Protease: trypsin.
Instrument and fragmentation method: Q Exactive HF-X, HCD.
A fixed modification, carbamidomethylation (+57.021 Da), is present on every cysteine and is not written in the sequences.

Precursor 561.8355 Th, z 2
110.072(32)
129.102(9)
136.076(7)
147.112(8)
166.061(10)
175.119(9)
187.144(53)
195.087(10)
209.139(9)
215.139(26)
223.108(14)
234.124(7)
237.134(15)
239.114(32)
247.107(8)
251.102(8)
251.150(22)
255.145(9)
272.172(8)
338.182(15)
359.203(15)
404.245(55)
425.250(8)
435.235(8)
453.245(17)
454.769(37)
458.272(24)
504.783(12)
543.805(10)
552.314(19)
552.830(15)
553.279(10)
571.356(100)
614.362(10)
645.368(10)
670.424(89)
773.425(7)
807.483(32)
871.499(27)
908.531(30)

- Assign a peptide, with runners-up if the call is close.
  TLTHVIVSPR (almost certain)

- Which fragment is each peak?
  110.07 = imm H | 175.12 = y_1 | 187.14 = a_2 | 209.14 = int. HV-28 | 215.14 = b_2 | 237.13 = int. HV | 239.11 = int. TH | 255.15 = y_2-17 | 272.17 = y_2 | 338.18 = int. THV | 359.20 = y_3 | 404.25 = y_7(2+) | 425.25 = a_4 | 435.24 = b_4-18 | 453.25 = b_4 | 454.77 = y_8(2+) | 458.27 = y_4 | 552.31 = b_5 | 552.83 = parent-18(2+) | 571.36 = y_5 | 670.42 = y_6 | 807.48 = y_7 | 908.53 = y_8

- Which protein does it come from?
  Phosphoglycerate mutase (A0A0F7SWD0), residues 58 to 67.